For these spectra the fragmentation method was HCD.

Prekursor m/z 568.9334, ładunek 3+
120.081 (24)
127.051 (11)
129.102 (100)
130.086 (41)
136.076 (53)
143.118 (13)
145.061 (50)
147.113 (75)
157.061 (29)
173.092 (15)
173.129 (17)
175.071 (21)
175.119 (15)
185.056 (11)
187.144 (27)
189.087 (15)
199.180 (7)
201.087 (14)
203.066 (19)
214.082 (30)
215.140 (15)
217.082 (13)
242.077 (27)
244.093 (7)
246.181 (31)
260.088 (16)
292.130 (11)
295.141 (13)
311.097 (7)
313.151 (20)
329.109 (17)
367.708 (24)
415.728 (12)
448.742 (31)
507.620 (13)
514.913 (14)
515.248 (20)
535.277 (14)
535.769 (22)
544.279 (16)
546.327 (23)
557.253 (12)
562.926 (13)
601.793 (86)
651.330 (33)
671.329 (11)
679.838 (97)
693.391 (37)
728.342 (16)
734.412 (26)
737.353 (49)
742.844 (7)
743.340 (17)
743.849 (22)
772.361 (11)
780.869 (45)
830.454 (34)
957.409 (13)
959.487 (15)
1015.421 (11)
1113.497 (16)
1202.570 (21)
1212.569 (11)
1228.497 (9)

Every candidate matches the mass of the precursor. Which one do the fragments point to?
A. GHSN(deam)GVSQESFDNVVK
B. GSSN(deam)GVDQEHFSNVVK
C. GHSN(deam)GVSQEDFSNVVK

The peptide is GSSN(deam)GVDQEHFSNVVK (B). Counting the matched b and y ions gives 3 for A, 16 for B and 5 for C.

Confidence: high
Fragment assignments: y1 = 147.113; y2 = 246.181; y3++ = 173.129; y5 = 546.327; y6 = 693.391; y7 = 830.454; y7++ = 415.728; y8 = 959.487; y9++ = 544.279; y10 = 1202.570; y10++ = 601.793; y11++ = 651.330; y12++ = 679.838; y13++ = 737.353; y14++ = 780.869; b2 = 145.061; y1-H2O = 129.102; y1-NH3 = 130.086; y9-H2O++ = 535.277; y9-NH3++ = 535.769; y12-NH3++ = 671.329; y13-H2O++ = 728.342; y14-NH3++ = 772.361; b2-H2O = 127.051; b3-H2O = 214.082; b4-H2O = 329.109; b12-H2O = 1228.497; p-H2O+++ = 562.926; int SS-H2O = 157.061; int SS = 175.071; int SN(deam)-H2O = 185.056; int SN(deam) = 203.066; int SN(deam)G-H2O = 242.077; int DQ = 244.093; int SN(deam)G = 260.088; imm. F = 120.081